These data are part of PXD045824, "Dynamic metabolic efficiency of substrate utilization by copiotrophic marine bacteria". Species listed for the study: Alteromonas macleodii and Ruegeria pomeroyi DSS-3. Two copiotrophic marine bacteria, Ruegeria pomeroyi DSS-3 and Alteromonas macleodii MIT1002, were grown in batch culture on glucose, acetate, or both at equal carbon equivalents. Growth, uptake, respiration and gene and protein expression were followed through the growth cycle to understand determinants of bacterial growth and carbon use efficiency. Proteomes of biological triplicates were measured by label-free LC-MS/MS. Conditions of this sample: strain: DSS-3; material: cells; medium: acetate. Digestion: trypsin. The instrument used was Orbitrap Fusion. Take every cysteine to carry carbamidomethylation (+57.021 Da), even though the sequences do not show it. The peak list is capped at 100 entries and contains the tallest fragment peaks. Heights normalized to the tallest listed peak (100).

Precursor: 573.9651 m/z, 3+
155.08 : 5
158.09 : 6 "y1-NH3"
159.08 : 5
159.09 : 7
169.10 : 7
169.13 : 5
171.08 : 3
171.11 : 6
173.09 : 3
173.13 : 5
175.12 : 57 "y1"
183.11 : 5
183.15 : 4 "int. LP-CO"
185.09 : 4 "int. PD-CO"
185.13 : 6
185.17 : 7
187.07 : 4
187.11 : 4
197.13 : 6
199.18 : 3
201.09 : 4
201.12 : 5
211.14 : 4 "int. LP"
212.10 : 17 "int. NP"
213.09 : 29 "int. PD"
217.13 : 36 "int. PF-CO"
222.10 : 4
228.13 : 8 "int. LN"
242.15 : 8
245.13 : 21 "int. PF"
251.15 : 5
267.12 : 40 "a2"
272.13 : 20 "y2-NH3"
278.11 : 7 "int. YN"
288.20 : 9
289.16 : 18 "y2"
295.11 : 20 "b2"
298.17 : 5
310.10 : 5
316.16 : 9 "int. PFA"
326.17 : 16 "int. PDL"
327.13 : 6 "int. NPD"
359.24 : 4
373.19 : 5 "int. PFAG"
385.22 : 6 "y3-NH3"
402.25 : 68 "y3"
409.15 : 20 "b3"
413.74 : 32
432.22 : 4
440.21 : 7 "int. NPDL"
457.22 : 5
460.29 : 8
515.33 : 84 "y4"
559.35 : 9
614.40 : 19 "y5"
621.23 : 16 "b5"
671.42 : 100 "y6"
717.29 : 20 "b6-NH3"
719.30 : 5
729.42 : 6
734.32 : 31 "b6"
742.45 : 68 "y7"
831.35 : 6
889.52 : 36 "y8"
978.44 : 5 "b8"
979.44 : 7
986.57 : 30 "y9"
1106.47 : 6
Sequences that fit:
1) MYNPDLPFAGVILNR - 0.99
Formula: C79H122N20O21S | Theoretical neutral mass: 1718.8814 Da | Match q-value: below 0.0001 | Protein: Hydrogenobyrinate a,c-diamide synthase (cobB, Q5LPH6) | Taxon: Ruegeria pomeroyi | Order not fixed by the main ion series: M1-Y2, P4-D5